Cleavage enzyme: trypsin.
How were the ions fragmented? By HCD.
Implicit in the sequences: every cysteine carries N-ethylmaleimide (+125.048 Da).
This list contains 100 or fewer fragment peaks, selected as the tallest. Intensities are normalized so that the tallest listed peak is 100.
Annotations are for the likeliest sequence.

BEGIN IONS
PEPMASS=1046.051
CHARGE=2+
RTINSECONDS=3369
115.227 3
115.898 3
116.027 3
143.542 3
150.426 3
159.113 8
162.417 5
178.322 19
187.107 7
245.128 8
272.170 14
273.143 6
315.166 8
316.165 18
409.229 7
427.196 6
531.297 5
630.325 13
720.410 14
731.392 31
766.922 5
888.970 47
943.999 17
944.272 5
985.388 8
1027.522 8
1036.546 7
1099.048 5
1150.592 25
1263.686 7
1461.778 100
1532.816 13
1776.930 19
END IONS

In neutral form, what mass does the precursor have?
The neutral mass is 2090.087 Da, from (m/z − 1.00728) × 2.

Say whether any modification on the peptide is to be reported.
None.

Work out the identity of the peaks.
y2+ at 272.170; y3+ at 409.229; y6+ at 720.410; y9+ at 1036.546; y10+ at 1150.592; y11+ at 1263.686; y13+ at 1461.778; y13++ at 731.392; y14+ at 1532.816; y14++ at 766.922; y16+ at 1776.930; y16++ at 888.970; b2+ at 187.107; b3+ at 315.166; b6+ at 630.325; y17-H2O++ at 943.999; a2+ at 159.113; internal PF at 245.128; internal PFA at 316.165

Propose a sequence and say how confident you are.
SVQPFAPTINTTNPTLHPR, secure

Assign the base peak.
The ion y13+ accounts for m/z 1461.778: the last 13 residues (PTINTTNPTLHPR), charge 1+.

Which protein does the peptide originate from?
WD repeat protein, Prp8 binding protein (Rt10032_c07g3130, A0A511KFG2, Rhodotorula toruloides), residues 303 to 321 (other genes whose proteins hold it: 3).

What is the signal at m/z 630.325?
m/z 630.325 represents b6+, namely the first 6 residues (SVQPFA), charge 1+.

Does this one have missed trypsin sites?
Missed sites: 0.